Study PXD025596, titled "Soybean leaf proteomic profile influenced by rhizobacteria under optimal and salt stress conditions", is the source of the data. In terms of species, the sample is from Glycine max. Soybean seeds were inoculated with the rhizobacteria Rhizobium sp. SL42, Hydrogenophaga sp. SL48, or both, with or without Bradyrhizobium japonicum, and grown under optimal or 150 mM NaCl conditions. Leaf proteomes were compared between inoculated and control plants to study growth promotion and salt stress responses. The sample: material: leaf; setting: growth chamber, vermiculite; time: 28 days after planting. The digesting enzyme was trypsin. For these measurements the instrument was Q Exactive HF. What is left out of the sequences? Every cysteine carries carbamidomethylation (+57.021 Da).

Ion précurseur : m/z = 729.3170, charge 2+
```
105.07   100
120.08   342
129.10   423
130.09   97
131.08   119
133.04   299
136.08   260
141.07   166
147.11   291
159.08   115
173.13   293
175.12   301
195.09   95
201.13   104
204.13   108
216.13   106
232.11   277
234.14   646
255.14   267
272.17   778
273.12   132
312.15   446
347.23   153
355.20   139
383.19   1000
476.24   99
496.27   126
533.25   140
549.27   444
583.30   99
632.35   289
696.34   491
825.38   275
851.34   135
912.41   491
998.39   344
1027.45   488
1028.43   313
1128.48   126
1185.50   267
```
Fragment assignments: 175.12 (y1); 272.17 (y2); 549.27 (y4); 696.34 (y5); 825.38 (y6); 912.41 (y7); 1027.45 (y8); 1128.48 (y9); 1185.50 (y10); 159.08 (b2); 273.12 (b3); 255.14 (y2-NH3); 141.07 (b2-H2O); 131.08 (a2); 120.08 (Imm-F); 136.08 (Imm-Y)
Candidate: GTNGTDSEFYNPR
Estimated confidence: 99%
Other candidates: none
Formula: C61H88N18O24; Intensity explained: 45%; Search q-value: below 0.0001; Measured neutral mass: 1456.619 Da; Residues the ladder does not order: G1-T2, Y10-N11